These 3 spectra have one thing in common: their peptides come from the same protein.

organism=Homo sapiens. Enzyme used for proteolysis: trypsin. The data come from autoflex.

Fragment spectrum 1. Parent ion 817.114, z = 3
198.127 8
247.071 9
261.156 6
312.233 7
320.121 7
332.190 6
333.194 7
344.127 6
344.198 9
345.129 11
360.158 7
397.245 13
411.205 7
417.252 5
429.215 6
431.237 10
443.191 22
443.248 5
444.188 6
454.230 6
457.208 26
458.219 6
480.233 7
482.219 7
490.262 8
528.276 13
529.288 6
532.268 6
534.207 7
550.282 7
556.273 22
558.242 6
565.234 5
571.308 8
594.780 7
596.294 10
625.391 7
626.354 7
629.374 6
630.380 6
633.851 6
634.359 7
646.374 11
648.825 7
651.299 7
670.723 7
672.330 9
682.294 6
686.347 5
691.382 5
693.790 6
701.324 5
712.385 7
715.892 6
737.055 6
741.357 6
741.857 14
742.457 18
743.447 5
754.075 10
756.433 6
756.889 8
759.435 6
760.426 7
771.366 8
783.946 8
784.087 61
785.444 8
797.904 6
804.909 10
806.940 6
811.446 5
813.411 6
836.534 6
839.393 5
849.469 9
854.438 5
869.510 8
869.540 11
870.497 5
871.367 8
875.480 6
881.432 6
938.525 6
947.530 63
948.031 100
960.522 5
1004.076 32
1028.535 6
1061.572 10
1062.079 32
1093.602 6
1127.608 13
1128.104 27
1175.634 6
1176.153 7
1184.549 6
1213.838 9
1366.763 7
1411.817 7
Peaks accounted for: 431.237 y3; 629.374 y5; 742.457 y6; 646.374 y11^2; 849.469 y15^2; 947.530 y17^2; 1004.076 y18^2; 1061.572 y19^2; 1175.634 y21^2; 784.087 y21^3; 443.191 b4; 556.273 b5; 741.357 b14^2; 797.904 b15^2; 854.438 b16^2; 960.522 b18^2; 938.525 y17-H2O^2; 811.446 precursor-NH3^3; 344.127 internal PMD; 360.158 internal MDI; 457.208 internal PMDI; 948.031 y17^2 iso1
Plausible peptides:
1. VPMDIPVFTGTHADLLIVVFHK 0.99

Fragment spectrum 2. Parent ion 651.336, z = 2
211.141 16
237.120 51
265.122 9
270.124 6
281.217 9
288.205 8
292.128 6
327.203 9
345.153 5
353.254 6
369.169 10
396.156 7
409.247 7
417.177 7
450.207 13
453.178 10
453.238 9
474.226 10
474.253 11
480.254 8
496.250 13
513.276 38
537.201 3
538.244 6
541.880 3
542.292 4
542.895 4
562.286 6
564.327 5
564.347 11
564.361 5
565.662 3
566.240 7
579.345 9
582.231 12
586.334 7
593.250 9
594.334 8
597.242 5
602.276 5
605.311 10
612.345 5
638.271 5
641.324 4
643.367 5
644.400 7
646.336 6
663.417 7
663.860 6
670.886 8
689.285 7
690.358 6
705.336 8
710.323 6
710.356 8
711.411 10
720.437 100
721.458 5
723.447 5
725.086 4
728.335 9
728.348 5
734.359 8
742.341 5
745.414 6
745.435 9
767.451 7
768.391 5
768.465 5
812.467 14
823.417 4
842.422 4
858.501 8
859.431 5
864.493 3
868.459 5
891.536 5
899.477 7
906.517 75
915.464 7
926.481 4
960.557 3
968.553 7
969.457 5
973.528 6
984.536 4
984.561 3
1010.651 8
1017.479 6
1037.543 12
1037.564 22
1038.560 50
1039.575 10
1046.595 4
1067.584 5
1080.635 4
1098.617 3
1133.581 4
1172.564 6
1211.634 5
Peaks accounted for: 288.205 y2; 564.347 y4; 663.417 y5; 720.437 y6; 906.517 y7; 1037.564 y8; 265.122 b2; 396.156 b3; 582.231 b4; 237.120 a2
Plausible peptides:
1. TYMWGVIYLR 0.99

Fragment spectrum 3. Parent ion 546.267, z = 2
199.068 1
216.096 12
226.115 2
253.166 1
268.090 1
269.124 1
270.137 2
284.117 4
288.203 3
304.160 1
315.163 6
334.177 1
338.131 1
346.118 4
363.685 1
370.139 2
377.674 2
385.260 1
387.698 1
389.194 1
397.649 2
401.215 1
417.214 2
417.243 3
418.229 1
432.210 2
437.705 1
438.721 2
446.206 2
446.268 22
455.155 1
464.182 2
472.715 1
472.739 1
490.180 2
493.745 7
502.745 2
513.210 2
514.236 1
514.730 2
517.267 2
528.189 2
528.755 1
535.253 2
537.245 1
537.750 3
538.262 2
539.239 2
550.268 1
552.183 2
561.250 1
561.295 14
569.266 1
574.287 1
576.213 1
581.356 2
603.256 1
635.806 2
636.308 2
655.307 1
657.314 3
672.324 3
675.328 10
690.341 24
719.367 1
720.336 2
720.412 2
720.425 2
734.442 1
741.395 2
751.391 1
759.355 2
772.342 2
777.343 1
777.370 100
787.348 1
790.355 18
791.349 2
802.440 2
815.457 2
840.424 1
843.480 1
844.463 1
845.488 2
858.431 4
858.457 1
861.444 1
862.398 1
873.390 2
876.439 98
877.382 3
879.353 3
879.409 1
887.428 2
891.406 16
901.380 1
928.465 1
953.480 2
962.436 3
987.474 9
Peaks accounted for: 288.203 y2; 446.268 y4; 561.295 y5; 690.341 y6; 777.370 y7; 389.194 y7^2; 876.439 y8; 438.721 y8^2; 502.745 y9^2; 216.096 b2; 315.163 b3; 672.324 y6-H2O; 759.355 y7-H2O; 858.431 y8-H2O; 987.474 y9-NH3; 493.745 y9-H2O^2; 199.068 b2-NH3; 537.750 precursor-NH3^2
Plausible peptides:
1. SQVSEDGTLR 0.99

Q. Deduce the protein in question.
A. Protein HID1 (HID1, Q8IV36).

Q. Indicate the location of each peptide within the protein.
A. VPMDIPVFTGTHADLLIVVFHK (447-468), SQVSEDGTLR (630-639), TYMWGVIYLR (759-768).

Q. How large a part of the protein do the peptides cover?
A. 42 of the 788 residues, or 5%.